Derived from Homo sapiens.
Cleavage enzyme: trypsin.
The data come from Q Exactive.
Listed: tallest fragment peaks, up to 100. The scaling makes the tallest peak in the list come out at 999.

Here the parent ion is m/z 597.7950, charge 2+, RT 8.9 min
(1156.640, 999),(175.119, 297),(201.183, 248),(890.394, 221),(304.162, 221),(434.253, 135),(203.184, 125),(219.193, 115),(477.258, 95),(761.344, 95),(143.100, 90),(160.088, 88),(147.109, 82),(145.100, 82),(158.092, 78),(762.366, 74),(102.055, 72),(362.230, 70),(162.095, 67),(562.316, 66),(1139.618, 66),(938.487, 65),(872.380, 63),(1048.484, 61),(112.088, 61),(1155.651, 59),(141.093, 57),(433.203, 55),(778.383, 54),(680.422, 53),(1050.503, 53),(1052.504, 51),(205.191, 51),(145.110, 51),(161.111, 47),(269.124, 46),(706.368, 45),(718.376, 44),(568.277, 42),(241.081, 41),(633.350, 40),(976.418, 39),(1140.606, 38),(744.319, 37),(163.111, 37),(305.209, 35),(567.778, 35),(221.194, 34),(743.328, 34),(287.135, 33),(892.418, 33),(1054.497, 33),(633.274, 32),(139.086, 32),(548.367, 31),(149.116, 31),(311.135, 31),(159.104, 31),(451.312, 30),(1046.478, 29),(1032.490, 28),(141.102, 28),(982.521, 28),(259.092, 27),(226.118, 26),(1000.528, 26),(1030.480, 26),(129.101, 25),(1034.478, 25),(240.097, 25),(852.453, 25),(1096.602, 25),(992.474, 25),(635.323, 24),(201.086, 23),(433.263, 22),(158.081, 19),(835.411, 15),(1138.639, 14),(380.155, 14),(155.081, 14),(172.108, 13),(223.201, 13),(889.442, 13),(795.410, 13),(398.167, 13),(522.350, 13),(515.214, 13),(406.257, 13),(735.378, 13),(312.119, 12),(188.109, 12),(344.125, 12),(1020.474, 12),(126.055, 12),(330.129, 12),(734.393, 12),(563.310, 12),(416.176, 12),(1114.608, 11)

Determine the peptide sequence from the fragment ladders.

With m/z 597.7950 and charge 2+, the precursor has a neutral mass of 1193.575 Da.

For the y series, read from the C-terminus and start from water plus a proton (19.018):
y1 175.119: +156.101 = R
y2 304.162: +129.043 = E
y3 433.203: +129.041 = E
y5 633.274: +200.071 = a gap, perhaps A + E
y6 761.344: +128.070 = Q
Delta mass, final y ion to intact peptide (MH+): 433.24 = E with the terminal +304.21

b ladder, read from the N-terminal end, beginning with a proton (1.007):
b1 434.253: +433.246 = E with the terminal +304.21
b2 562.316: +128.063 = Q
b3 633.350: +71.034 = A
b? 1020.474: +387.124 = a gap (residues unknown)
Between the last b ion and the whole peptide (MH+ - H2O): 156.10 = R

Given the precursor mass, the b ion at 633.350 and the y ion at 433.203 break bonds that are 129.04 apart: E

It matches (+304.21)-EQAEEER, which is 1193.583 Da by calculation.

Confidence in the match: 0.99
Marked peaks:
- E immonium, 102.06
- R-NH3 immonium, 112.09
- y1-NH3, 158.09
- y1, 175.12
- y2-NH3, 287.14
- y2, 304.16
- int(AEE-H2O), 312.12
- int(AEE), 330.13
- a1, 406.26
- y3-NH3, 416.18
- y3, 433.20
- b1, 434.25
- b2, 562.32
- y5, 633.27
- b3, 633.35
- y6-H2O, 743.33
- y6-NH3, 744.32
- y6, 761.34
- b6, 1020.47